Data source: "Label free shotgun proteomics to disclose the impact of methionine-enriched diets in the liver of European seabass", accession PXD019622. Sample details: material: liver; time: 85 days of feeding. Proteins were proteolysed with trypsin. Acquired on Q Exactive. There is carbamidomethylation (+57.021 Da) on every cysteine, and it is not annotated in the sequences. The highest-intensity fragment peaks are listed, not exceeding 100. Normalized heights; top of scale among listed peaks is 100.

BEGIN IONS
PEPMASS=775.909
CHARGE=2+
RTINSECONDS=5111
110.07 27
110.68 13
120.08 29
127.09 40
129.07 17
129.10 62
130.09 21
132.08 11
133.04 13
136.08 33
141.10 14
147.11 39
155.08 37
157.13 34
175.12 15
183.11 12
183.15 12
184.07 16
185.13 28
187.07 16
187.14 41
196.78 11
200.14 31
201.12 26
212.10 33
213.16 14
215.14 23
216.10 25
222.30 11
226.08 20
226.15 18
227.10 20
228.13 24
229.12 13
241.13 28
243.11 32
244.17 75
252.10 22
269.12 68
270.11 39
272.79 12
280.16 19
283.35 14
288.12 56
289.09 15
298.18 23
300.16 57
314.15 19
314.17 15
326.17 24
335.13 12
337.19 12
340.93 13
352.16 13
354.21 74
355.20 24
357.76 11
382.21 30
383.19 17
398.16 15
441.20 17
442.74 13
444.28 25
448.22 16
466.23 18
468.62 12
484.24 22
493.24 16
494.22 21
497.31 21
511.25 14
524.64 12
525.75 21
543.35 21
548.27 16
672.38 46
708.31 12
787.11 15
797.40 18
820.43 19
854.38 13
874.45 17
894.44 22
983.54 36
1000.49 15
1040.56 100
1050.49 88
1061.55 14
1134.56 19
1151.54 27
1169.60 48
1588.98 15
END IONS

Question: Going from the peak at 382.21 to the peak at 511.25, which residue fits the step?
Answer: The observed gap, 129.04, agrees with the residue mass of glutamate (E), 129.04.

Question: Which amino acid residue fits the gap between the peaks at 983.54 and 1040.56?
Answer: Here the gap is 57.02, a match for glycine (G) with its residue mass of 57.02.

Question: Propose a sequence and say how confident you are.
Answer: GPNIEGPEVDVSLPK [99%]

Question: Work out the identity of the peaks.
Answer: 147.11 is y1+; 244.17 is y2+; 444.28 is y4+; 543.35 is y5+; 983.54 is y9+; 1040.56 is y10+; 1169.60 is y11+; 155.08 is b2+; 269.12 is b3+; 382.21 is b4+; 511.25 is b5+; 129.10 is y1-H2O+; 130.09 is y1-NH3+; 226.15 is y2-H2O+; 252.10 is b3-NH3+; 493.24 is b5-H2O+; 494.22 is b5-NH3+; 127.09 is a2+; 241.13 is a3+; 354.21 is a4+; 280.16 is int(SLP-H2O); 298.18 is int(SLP); 300.16 is int(IEG); 314.17 is int(VDV); 326.17 is int(PEV); 383.19 is int(GPEV); 441.20 is int(PEVD)

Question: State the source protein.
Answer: PDZ domain-containing protein (A0A8P4KK15), residues 4168 to 4182.

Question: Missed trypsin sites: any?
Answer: None present.

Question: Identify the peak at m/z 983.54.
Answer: At m/z 983.54 the ion is y9+, which denotes the last 9 residues (PEVDVSLPK), charge 1+.

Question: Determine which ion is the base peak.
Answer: At m/z 1040.56: y10+, corresponding to the last 10 residues (GPEVDVSLPK), charge 1+.